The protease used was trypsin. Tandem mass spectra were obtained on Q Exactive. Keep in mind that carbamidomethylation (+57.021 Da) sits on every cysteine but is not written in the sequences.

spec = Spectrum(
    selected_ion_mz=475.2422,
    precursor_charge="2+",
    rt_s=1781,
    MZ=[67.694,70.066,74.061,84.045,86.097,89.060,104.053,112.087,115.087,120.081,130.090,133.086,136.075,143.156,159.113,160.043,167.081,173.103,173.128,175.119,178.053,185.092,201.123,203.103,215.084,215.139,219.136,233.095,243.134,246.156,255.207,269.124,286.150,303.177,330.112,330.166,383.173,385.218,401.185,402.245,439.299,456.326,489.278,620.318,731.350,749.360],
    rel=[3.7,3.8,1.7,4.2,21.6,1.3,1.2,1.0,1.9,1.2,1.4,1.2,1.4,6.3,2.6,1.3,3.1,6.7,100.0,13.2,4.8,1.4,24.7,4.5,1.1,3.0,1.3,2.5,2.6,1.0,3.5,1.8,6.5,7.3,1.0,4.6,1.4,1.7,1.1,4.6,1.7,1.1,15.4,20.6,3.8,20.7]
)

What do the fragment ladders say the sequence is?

Given a precursor m/z of 475.2422 and a charge of 2+, the neutral mass equals 948.470 Da.

Stepping through the y ions from the C-terminus, beginning from water plus a proton (19.018):
y1 175.119: +156.101 = R
y2 303.177: +128.058 = Q
y3 402.245: +99.068 = V
y4 489.278: +87.033 = S
y5 620.318: +131.040 = M
y6 749.360: +129.042 = E
From the last y ion up to MH+: 200.12 = a gap consistent with L/I + S, or T + V

From the N-terminus, the b series, with one proton (1.007) as its origin:
b2 201.123: +200.116 = a gap consistent with L/I + S, or T + V
b3 330.166: +129.043 = E

Reading, N- to C-terminus: <200.116>EMSVQR (unresolved stretches are given as masses).

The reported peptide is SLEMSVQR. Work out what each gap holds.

- SL: calculated 200.116, observed 200.116
Peptide mass: 948.470 Da (calculated).

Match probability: 0.99
Peak annotations: [(84.045, "imm(E-H2O)"), (86.097, "imm(L/I)"), (104.053, "imm(M)"), (112.087, "imm(R-NH3)"), (173.128, "a2"), (175.119, "y1"), (201.123, "b2"), (215.139, "int(LE-CO)"), (243.134, "int(LE)"), (286.150, "y2-NH3"), (303.177, "y2"), (330.166, "b3"), (385.218, "y3-NH3"), (402.245, "y3"), (489.278, "y4"), (620.318, "y5"), (731.350, "y6-H2O"), (749.360, "y6")]